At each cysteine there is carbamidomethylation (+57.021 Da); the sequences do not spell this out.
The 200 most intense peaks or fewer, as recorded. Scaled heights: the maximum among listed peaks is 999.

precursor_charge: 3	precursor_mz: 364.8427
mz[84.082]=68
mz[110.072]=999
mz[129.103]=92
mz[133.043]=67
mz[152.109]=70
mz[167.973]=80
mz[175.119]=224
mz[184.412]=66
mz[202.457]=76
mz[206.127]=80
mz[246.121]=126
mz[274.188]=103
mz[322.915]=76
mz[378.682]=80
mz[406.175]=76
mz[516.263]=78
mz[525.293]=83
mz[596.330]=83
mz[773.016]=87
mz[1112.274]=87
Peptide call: HGAACANHVR (0.99)
Precursor error: +1.8 ppm | Matched intensity: 64% | Backbone bonds with an ion: 6 of 9 | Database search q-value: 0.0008 | Observed mass: 1091.506 Da | Order not fixed by the main ion series: H1-A4
Assignments:
imm. H: 110.072
y1: 175.119
y2: 274.188
y5: 596.330
y4: 525.293
y3(2+): 206.127
y6(2+): 378.682
imm. C(cam): 133.043

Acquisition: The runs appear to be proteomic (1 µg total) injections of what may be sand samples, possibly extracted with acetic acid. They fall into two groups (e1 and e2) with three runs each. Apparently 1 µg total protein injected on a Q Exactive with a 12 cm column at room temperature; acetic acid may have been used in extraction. The digest was prepared with trypsin. For these spectra the fragmentation method was HCD.